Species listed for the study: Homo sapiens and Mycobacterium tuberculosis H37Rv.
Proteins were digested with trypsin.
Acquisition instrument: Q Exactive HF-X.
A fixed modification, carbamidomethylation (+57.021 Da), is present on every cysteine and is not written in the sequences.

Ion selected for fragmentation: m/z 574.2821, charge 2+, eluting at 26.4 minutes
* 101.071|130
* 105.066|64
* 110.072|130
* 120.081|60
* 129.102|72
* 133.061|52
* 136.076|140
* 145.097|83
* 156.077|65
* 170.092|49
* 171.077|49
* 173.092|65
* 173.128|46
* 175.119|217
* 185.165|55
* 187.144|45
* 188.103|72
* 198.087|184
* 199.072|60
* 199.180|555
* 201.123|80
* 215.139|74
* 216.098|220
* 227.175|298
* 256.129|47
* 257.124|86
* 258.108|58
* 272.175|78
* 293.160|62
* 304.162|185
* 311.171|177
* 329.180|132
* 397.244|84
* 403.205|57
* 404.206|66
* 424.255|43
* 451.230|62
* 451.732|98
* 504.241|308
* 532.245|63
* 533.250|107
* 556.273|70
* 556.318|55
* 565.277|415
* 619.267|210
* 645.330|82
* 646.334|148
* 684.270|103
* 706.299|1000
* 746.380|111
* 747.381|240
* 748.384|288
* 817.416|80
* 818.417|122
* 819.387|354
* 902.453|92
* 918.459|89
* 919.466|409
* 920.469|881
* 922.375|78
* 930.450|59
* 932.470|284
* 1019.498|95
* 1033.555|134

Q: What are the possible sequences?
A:
1. QSLISDAEER	99%

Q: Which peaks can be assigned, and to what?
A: a1 101.071 | int(SL-CO) 173.128 | y1 175.119 | a2 188.103 | b2-H2O 198.087 | b2-NH3 199.072 | int(LI-CO) 199.180 | int(SL) 201.123 | b2 216.098 | int(LI) 227.175 | y2 304.162 | b3-H2O 311.171 | b3 329.180 | b4-H2O 424.255 | y4 504.241 | p-H2O^2+ 565.277 | y5 619.267 | y6 706.299 | y7 819.387 | y8 932.470 | y9 1019.498

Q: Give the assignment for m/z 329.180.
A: That's b3 at m/z 329.180, in other words the first 3 residues (QSL), charge 1+.

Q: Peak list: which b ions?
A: b2 and b3.

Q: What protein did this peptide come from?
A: Keratin, type II cytoskeletal 1b (KRT77, Q7Z794, Homo sapiens), residues 407 to 416.

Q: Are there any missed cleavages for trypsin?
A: No site was missed.